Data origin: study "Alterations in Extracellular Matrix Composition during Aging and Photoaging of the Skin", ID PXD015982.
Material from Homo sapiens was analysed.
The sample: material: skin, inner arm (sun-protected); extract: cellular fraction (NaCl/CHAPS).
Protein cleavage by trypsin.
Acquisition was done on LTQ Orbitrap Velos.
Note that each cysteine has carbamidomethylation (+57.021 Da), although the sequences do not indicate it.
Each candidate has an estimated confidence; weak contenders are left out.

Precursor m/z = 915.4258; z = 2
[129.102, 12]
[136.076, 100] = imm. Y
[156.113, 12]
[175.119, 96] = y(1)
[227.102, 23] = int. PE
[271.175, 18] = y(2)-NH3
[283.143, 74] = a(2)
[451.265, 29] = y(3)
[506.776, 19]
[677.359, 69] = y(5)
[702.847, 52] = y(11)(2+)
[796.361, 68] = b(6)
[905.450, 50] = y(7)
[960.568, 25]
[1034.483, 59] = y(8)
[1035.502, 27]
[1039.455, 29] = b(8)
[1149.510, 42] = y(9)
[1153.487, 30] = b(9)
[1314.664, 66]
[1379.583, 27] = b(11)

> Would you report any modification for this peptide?
No, there is none to report.

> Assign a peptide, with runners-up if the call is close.
YFDRVDENNPEYLR, very strong

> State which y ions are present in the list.
y1, y3, y5, y7, y8, y9 and y11.

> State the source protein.
Alpha-adducin (ADD1, P35611), residues 24 to 37.

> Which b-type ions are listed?
b6, b8, b9 and b11.

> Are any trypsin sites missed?
missed=1; after R4.